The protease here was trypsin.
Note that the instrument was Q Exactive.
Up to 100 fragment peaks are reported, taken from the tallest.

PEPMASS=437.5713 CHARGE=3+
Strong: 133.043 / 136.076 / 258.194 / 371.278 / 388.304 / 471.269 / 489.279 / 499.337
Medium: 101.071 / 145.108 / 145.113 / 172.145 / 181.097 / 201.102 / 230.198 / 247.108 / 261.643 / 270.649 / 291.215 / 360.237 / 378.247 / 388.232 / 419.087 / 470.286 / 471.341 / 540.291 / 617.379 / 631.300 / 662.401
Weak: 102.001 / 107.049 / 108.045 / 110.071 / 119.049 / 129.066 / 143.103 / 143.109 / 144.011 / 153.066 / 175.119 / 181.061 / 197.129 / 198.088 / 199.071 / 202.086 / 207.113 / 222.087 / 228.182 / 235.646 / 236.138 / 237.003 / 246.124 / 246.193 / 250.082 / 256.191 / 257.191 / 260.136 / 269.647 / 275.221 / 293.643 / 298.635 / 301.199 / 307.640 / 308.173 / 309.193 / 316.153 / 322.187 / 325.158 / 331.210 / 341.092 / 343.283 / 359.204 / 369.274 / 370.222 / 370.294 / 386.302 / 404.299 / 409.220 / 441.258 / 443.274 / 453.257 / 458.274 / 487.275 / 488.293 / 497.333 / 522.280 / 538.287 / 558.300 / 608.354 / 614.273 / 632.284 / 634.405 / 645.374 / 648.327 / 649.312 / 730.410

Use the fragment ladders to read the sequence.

Precursor neutral mass is 1309.692 Da (m/z 437.5713, charge state 3+).

Beginning at water plus a proton (19.018), read the y ions from the C-terminus:
y1 291.215: +272.197 = K(+144.10)
y2 378.247: +87.032 = S
y3 489.279: +111.032 = Q(-17.03)
y4 649.312: +160.033 = C(+57.02)
From the final y ion to the whole peptide (MH+): 661.39 = a gap that this step does not resolve

b ions: N-terminus first, starting mass one proton (1.007):
b1 258.194: +257.187 = L/I with the terminal +144.10
b2 371.278: +113.084 = L/I
b3 499.337: +128.059 = Q
b4 662.401: +163.064 = Y

(itraq4)-LIQYC(cam)Q(-nh3)SK(itraq4) is the matched peptide, and its calculated mass is 1309.694 Da. The steps do not tell L from I, so the letters chosen there are not shown by the ladders.

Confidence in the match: probable, 90%
Ion assignments: 136.076: Y immonium, 499.337: b3, 489.279: y3, 371.278: b2, 258.194: b1, 471.269: y3-H2O, 133.043: C(cam) immonium, 291.215: y1, 145.108: intact tag, 471.341: a3, 230.198: a1, 360.237: y2-H2O, 378.247: y2, 631.300: y4-H2O, 101.071: Q immonium, 662.401: b4, 343.283: a2, 632.284: y4-NH3, 649.312: y4, 316.153: y4-H2O++, 634.405: a4, 325.158: y4++, 645.374: b4-NH3, 181.061: int Q(-nh3)S-H2O, 236.138: y3-H2O++, 199.071: int Q(-nh3)S